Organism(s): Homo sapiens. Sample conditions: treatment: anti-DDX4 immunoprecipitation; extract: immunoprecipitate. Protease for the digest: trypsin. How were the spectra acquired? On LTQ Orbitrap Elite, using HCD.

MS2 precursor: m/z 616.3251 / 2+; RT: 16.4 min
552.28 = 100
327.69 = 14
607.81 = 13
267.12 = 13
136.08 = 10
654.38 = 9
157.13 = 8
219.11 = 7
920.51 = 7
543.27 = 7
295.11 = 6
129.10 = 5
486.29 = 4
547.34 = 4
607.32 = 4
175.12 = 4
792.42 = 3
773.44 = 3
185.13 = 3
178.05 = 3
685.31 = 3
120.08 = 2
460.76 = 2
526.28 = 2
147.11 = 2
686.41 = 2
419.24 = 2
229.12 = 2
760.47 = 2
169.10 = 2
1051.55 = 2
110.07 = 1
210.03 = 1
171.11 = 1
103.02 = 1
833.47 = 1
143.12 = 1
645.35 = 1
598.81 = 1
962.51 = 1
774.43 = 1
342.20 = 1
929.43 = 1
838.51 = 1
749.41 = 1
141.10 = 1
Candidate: YMFSRPFRK
Confidence: 95%
Modifications: none
Mass error: +2.0 ppm
Intensity explained: 33%
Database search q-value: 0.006
Protein match: Large ribosomal subunit protein eL21 (RPL21, P46778)
Location: 13-21
Taxon: Homo sapiens
Stretches of unproven order: Y1-M2, F3-R5, P6-F7
What each peak is: immonium F (120.08); y1-H2O+ (129.10); immonium Y (136.08); y1+ (147.11); a2+ (267.12); b2+ (295.11); y7-NH3++ (460.76); y8-NH3++ (526.28); b8++ (543.27); y4+ (547.34); p-H2O++ (607.32); p-NH3++ (607.81); b5+ (685.31); y5-NH3+ (686.41); y6-NH3+ (773.44); y7-NH3+ (920.51); b7+ (929.43); y8-NH3+ (1051.55)